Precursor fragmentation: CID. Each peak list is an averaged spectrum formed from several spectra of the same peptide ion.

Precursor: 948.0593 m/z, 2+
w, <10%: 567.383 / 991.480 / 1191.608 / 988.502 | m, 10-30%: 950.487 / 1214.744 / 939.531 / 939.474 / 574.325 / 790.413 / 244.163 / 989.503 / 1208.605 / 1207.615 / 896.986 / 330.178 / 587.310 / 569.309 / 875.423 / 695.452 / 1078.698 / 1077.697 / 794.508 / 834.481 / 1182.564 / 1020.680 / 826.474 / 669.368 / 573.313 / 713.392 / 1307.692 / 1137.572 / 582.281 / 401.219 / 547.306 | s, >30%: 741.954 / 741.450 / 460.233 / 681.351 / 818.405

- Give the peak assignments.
  y2 = 244.163; y5 = 567.383; y6 = 695.452; y7 = 794.508; y9 = 1020.680; y10 = 1077.697; y11 = 1214.744; y14++ = 741.450; y16++ = 834.481; b6 = 582.281; b7 = 681.351; b8 = 818.405; b9 = 875.423; b10 = 988.502; b16++ = 826.474; a8 = 790.413; precursor-NH3++ = 939.531; y14++ iso1 = 741.954; y10 iso1 = 1078.698

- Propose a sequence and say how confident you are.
  LNADPAVHGILVQLPLPK - 99%

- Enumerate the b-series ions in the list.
  b6, b7, b8, b9, b10 and b16.

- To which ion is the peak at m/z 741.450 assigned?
  m/z: 741.450 | Ion: y14++ | Description: the last 14 residues (PAVHGILVQLPLPK), charge 2+